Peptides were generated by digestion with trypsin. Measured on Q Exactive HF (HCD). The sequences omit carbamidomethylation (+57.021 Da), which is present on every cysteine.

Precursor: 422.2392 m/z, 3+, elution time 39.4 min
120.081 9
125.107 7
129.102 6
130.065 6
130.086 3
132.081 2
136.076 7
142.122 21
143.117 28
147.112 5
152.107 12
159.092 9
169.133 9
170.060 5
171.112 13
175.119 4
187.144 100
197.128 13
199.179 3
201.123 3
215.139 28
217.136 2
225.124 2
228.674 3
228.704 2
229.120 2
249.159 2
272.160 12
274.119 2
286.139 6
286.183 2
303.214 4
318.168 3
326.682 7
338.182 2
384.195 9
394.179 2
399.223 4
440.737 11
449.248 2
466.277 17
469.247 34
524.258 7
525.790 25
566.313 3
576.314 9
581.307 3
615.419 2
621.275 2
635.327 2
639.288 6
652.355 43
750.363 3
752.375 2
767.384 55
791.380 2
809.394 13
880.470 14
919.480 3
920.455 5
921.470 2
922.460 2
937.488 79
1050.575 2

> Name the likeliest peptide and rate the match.
1) LTLGLDWYRK (secure)

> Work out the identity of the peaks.
| m/z | ion |
|---|---|
| 129.102 | y1-18 |
| 130.086 | y1-17 |
| 136.076 | Y immonium |
| 143.117 | internal LG-28 |
| 147.112 | y1 |
| 159.092 | W immonium |
| 171.112 | internal LG |
| 187.144 | a2 |
| 197.128 | b2-18 |
| 201.123 | internal LD-28 |
| 215.139 | b2 |
| 229.120 | internal LD |
| 272.160 | internal TLG |
| 286.139 | internal GLD |
| 303.214 | y2 |
| 318.168 | y4-17(2+) |
| 326.682 | y4(2+) |
| 384.195 | y5(2+) |
| 399.223 | internal LGLD |
| 440.737 | y6(2+) |
| 449.248 | y3-17 |
| 466.277 | y3 |
| 469.247 | y7(2+) |
| 525.790 | y8(2+) |
| 576.314 | y9(2+) |
| 621.275 | internal DWYR |
| 635.327 | y4-17 |
| 652.355 | y4 |
| 750.363 | y5-17 |
| 767.384 | y5 |
| 880.470 | y6 |
| 919.480 | y7-18 |
| 920.455 | y7-17 |
| 937.488 | y7 |
| 1050.575 | y8 |

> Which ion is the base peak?
It is a2 at m/z 187.144: the first 2 residues (LT), charge 1+, minus CO.

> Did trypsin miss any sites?
Uncut after R9; total 1.